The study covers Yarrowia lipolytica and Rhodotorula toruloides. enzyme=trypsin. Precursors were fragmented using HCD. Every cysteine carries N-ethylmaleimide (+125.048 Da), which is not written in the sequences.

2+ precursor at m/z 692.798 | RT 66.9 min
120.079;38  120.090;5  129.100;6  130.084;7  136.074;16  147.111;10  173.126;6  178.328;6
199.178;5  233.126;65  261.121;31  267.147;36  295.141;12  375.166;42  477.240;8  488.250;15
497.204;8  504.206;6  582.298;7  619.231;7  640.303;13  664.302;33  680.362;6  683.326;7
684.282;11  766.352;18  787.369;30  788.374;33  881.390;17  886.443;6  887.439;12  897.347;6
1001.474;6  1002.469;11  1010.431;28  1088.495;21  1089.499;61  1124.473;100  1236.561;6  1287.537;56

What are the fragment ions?
y1 147.111; y3 488.250; y5 766.352; y6 881.390; y8 1124.473; y9 1287.537; b2 261.121; b3 375.166; b4 504.206; b5 619.231; b7 897.347; b8 1010.431; y1-H2O 129.100; y1-NH3 130.084; y7-NH3^2 497.204; a2 233.126; prec-NH3^2 684.282; F immonium 120.079; Y immonium 136.074

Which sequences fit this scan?
1) PYNEDFMLCK [secure]

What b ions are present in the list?
b2, b3, b4, b5, b7 and b8.

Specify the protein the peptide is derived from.
NADH-ubiquinone oxidoreductase (AAT19DRAFT_15947, A0A061AH69, Rhodotorula toruloides), residues 50 to 59 (shared; other genes: 2).

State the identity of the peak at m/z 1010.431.
The annotation at m/z 1010.431 is b8, which stands for the first 8 residues (PYNEDFML), charge 1+.

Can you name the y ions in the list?
y1, y3, y5, y6, y8 and y9.